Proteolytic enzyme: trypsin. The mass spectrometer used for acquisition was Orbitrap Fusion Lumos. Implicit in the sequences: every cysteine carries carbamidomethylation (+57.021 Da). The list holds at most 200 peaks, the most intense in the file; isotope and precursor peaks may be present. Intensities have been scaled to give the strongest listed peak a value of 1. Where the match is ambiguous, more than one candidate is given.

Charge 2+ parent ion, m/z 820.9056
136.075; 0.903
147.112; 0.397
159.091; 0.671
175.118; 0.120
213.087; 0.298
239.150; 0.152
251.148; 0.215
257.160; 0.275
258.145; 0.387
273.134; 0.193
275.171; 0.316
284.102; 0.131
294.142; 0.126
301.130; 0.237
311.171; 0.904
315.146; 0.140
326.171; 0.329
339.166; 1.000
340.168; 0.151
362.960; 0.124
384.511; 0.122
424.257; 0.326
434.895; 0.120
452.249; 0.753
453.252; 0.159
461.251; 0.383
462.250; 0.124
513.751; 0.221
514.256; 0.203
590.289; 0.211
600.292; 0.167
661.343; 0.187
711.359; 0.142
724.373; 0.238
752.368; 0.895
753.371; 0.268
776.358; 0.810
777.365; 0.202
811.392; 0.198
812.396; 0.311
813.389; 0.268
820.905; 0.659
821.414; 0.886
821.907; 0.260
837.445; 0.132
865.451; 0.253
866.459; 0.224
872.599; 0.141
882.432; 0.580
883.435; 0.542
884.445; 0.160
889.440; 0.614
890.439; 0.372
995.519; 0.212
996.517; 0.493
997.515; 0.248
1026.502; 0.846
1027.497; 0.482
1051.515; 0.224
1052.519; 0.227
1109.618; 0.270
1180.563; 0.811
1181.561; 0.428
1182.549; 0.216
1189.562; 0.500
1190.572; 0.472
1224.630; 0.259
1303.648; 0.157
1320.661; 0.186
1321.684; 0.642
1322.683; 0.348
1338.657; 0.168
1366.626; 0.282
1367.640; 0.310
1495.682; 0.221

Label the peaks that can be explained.
  147.112 y1 +K
  275.171 y2 +Q
  461.251 y3 +W
  590.289 y4 +E
  776.358 y6 +GE
  889.440 y7 +L
  1026.502 y8 +H
  513.751 y8++
  1189.562 y9 +Y
  339.166 b3 +[Gln->pyro-Glu]-QNI
  452.249 b4 +L
  752.368 b6 +YH
  865.451 b7 +L
  1051.515 b9 +GE
  1180.563 b10 +E
  1366.626 b11 +W
  257.160 y2-H2O
  258.145 y2-NH3
  311.171 a3
  424.257 a4
  724.373 a6
  812.396 precursor-NH3++
  820.905 precursor++
  251.148 HL internal
  273.134 YH-CO internal
  301.130 YH internal
  315.146 WQ internal
  136.075 immonium Y
  159.091 immonium W
  340.168 b3 isotope
  453.252 b4 isotope
  462.250 y3 isotope
  514.256 y8++ isotope
  753.371 b6 isotope
  777.365 y6 isotope
  821.414 precursor++ isotope
  866.459 b7 isotope
  890.439 y7 isotope
  1027.497 y8 isotope
  1052.519 b9 isotope
  1181.561 b10 isotope
  1190.572 y9 isotope
  1367.640 b11 isotope

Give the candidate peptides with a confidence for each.
[Gln->pyro-Glu]-QNILYHLGEEWQK (secure, 99%)

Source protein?
Centromere/kinetochore protein zw10 homolog (ZW10, O43264), residues 171 to 183.